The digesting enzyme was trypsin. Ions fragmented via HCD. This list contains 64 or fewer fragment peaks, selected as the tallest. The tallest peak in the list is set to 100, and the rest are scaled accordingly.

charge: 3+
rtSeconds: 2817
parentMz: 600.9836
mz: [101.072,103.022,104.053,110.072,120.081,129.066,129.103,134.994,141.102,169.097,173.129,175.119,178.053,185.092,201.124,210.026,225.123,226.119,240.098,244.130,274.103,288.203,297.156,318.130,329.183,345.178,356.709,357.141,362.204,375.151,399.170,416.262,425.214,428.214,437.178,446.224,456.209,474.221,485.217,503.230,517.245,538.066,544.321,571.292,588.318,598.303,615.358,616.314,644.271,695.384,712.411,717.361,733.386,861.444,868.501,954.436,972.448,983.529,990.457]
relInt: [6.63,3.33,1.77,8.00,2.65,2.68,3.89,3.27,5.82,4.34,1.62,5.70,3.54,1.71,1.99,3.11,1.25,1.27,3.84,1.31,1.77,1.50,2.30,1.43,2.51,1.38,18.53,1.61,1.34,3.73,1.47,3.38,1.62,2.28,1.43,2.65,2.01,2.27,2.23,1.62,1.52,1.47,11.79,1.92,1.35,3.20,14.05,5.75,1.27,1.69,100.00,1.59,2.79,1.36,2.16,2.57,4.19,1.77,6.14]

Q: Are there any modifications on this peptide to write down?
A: None to report.

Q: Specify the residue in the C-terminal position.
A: Arginine, written R.

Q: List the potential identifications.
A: LSQMGVTTDGVPAQQLR, confident, 99%

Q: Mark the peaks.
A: 101.072 Imm-Q | 104.053 Imm-M | 141.102 int(PA-CO) | 169.097 int(PA) | 173.129 a2 | 175.119 y1 | 201.124 b2 | 274.103 int(TDG) | 288.203 y2 | 297.156 int(PAQ) | 318.130 int(TTD) | 329.183 b3 | 356.709 y6 2+ | 375.151 int(TTDG) | 416.262 y3 | 425.214 int(PAQQ) | 517.245 b5 | 544.321 y4 | 588.318 a6 | 598.303 b6-H2O | 615.358 y5 | 616.314 b6 | 695.384 y6-NH3 | 712.411 y6 | 717.361 b7 | 868.501 y8 | 972.448 b10-H2O | 983.529 y9 | 990.457 b10

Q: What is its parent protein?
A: Ras/Rap GTPase-activating protein SynGAP (SYNGAP1, Q96PV0), residues 906 to 922.

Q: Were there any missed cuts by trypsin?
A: None.